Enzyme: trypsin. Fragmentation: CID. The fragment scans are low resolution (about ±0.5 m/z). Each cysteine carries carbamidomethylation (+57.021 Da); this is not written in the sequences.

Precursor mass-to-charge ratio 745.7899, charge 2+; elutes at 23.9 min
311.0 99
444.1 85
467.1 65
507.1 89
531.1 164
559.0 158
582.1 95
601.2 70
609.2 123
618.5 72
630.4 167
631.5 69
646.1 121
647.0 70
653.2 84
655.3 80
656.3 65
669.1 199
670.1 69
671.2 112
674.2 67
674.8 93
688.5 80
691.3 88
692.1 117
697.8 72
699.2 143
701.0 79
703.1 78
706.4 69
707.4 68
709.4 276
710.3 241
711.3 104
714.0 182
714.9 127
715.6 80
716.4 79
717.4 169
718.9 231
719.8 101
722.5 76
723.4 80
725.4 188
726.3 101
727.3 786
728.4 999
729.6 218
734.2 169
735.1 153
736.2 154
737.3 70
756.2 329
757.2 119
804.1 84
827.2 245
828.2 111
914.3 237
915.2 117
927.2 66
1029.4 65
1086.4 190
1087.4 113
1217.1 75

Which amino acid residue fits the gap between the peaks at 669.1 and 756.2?
A residue mass of 87.0, that of serine (S), matches the observed gap of 87.1.

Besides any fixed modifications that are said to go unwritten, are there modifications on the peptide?
No reportable modification.

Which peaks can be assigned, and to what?
756.2 = y6+ | 827.2 = y7+ | 914.3 = y8+ | 669.1 = y5+ | 1086.4 = y10+ | 559.0 = b6-H2O+ | 609.2 = y11++ | 646.1 = b7-H2O+ | 757.2 = y6+ 13C | 915.2 = y8+ 13C | 1087.4 = y10+ 13C | 828.2 = y7+ 13C | 582.1 = y4+ | 444.1 = b5-H2O+ | 804.1 = b9-H2O+ | 670.1 = y5+ 13C | 1029.4 = y9+ | 467.1 = y3+

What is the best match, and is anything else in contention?
EGSMGDSASSDYER - 0.99

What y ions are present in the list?
y3, y4, y5, y6, y7, y8, y9, y10 and y11.

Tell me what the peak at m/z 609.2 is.
m/z: 609.2 | Ion: y11++ | Description: the last 11 residues (MGDSASSDYER), charge 2+

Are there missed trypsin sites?
Zero missed sites.